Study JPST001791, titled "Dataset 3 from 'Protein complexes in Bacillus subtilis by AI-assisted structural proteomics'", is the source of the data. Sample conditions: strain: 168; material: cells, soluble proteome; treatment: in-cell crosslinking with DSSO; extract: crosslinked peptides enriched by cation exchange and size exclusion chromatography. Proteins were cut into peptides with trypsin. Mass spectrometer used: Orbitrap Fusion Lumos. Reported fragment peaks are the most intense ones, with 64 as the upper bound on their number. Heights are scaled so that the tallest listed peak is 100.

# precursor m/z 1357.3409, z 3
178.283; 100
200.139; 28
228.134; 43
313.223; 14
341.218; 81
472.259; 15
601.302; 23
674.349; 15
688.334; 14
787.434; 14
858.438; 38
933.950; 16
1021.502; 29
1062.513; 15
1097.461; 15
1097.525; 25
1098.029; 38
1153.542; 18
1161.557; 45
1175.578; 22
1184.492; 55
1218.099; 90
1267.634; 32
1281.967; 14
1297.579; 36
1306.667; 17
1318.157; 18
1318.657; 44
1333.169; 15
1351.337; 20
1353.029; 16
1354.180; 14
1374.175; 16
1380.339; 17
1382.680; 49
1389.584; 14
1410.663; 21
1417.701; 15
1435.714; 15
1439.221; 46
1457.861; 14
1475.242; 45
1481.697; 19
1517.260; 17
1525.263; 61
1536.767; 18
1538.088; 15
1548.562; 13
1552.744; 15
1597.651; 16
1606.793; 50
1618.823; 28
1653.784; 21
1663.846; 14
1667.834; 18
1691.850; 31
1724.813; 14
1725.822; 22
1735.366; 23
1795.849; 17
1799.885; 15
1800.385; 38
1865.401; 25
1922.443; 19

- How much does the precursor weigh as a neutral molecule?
  The calculation (m/z − 1.00728) × 3 returns 4069.001 Da.

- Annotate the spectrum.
  1097.461 y11
1184.492 y12 +S
1297.579 y13 +I
1410.663 y14 +I
1481.697 y15 +A
1552.744 y16 +A
1653.784 y17 +T
1724.813 y18 +A
1795.849 y19 +A
933.950 y20^2+ +A
1097.525 y23^2+ +AQQ
1161.557 y24^2+ +Q
1218.099 y25^2+ +I
1267.634 y26^2+ +V
1318.157 y27^2+ +T
1382.680 y28^2+ +E
1439.221 y29^2+ +I
1525.263 y31^2+ +TA
1606.793 y32^2+ +Y
1691.850 y34^2+ +GL
1735.366 y35^2+ +S
1799.885 y36^2+ +E
1865.401 y37^2+ +M
228.134 b2 +NL
341.218 b3 +L
472.259 b4 +M
601.302 b5 +E
688.334 b6 +S
858.438 b8 +GL
1021.502 b9 +Y
1306.667 b12 +TAI
1435.714 b13 +E
1536.767 b14 +T
1374.175 y28-17^2+
1175.578 b11-18
1417.701 b13-18
200.139 a2
313.223 a3
1351.337 parent-18^3+
1098.029 y23^2+ isotope
1318.657 y27^2+ isotope
1725.822 y18 isotope
1800.385 y36^2+ isotope

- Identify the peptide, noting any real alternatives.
  NLLMESGLYTAIETVIQAQQAAATAAIISSTAASHTHDGN
Conf.: 99%

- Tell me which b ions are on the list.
  b2, b3, b4, b5, b6, b8, b9, b12, b13 and b14.

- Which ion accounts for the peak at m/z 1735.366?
  At m/z 1735.366 the ion is y35^2+, which denotes the last 35 residues (SGLYTAIETVIQAQQAAATAAIISSTAASHTHDGN), charge 2+.

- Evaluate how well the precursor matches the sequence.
  Taking 1357.3427 as the calculated m/z, the error equals -1.3 ppm.

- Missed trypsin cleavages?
  None were missed.